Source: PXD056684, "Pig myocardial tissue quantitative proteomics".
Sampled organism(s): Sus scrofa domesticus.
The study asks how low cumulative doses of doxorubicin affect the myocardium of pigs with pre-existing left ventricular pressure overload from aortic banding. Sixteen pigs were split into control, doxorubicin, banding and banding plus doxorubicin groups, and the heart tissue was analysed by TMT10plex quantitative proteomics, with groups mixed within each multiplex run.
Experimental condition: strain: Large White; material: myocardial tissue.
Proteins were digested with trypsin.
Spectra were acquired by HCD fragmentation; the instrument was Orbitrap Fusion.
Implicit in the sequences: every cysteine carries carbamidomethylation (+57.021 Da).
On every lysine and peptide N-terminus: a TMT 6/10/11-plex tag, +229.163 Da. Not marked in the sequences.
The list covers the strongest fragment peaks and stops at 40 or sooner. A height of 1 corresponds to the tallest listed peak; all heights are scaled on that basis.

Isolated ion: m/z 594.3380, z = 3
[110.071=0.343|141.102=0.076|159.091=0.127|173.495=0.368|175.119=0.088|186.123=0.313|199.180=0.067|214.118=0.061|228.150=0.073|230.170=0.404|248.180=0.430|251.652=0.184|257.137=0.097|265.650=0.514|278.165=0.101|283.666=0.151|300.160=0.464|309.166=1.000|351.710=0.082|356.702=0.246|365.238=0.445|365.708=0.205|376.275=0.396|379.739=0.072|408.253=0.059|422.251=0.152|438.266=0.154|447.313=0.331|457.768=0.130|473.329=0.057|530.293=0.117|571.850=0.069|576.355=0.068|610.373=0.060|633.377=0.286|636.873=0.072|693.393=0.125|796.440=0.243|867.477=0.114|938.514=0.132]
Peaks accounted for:
y1	376.275
y2	447.313
y3	576.355
y4	633.377
y5	796.440
y6	867.477
y7	938.514
b2	530.293
b2++	265.650
b3++	309.166
b4++	365.708
b5++	422.251
b6++	457.768
b3-H2O++	300.160
b4-H2O++	356.702
a1	365.238
Imm-H	110.071
cleaved tag	230.170
Proposed sequence: YHSLLAAYGEAK
Certainty: confident
Close rivals: none in contention
PTMs: only the fixed ones; Chemical formula: C77[13C]8H131N17[15N]2O22; Precursor error: -0.2 ppm; Matched intensity: 66%; Bond coverage: 10 of 11; Order not fixed by the main ion series: Y1-H2